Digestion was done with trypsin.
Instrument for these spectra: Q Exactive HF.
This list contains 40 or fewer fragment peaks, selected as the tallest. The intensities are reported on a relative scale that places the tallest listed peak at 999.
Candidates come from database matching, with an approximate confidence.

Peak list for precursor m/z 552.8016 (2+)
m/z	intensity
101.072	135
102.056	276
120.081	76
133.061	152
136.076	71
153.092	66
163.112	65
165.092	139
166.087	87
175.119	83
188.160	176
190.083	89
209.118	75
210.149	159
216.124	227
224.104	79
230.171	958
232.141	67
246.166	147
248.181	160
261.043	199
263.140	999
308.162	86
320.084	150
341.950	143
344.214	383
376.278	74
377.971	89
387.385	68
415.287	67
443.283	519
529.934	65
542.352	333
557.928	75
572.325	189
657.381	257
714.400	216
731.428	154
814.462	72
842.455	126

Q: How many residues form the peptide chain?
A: It contains 8 residues.

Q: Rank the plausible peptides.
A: (tmt)-NVVDGQPF 0.99

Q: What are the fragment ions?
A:
imm. Q: 101.072
imm. F: 120.081
y1: 166.087
whole tag: 230.171
y2: 263.140
b1: 344.214
a2: 415.287
b2: 443.283
b3: 542.352
b4: 657.381
b5: 714.400
a6: 814.462
b6: 842.455

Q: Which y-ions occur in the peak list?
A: y1 and y2.